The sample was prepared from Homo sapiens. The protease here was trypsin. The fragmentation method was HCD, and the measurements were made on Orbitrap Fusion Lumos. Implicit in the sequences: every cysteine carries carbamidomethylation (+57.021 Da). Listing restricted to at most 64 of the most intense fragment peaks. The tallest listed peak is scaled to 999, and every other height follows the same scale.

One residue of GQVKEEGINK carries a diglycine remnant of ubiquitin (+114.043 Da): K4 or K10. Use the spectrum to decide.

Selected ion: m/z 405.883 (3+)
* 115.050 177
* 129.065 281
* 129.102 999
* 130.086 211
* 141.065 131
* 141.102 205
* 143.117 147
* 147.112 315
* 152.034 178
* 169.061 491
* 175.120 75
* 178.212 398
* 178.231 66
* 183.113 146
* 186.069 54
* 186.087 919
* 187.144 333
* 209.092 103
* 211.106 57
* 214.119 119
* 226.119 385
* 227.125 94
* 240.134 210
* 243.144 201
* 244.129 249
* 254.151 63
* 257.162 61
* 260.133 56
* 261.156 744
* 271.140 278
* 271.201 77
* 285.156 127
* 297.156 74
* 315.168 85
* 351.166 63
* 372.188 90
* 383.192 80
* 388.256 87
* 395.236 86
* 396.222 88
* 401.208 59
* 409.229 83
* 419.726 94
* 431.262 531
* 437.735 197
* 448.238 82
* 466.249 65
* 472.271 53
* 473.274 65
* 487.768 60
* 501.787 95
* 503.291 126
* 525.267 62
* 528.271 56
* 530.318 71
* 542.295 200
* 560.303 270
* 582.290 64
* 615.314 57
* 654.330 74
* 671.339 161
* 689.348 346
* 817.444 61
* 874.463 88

The modification is located at K4, i.e. GQVK(gg)EEGINK. Localization to K4 is in line with y1 at 147.112, y4 at 431.262 and y6 at 689.348; localization to K10 is not.

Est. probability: 99%
Marked peaks: 129.10 (y1-18), 130.09 (y1-17), 147.11 (y1), 169.06 (b2-17), 186.09 (b2), 243.14 (y2-18), 244.13 (y2-17), 257.16 (a3), 261.16 (y2), 285.16 (b3), 372.19 (int K(gg)E), 431.26 (y4), 466.25 (y7^2), 542.30 (y5-18), 560.30 (y5), 671.34 (y6-18), 689.35 (y6)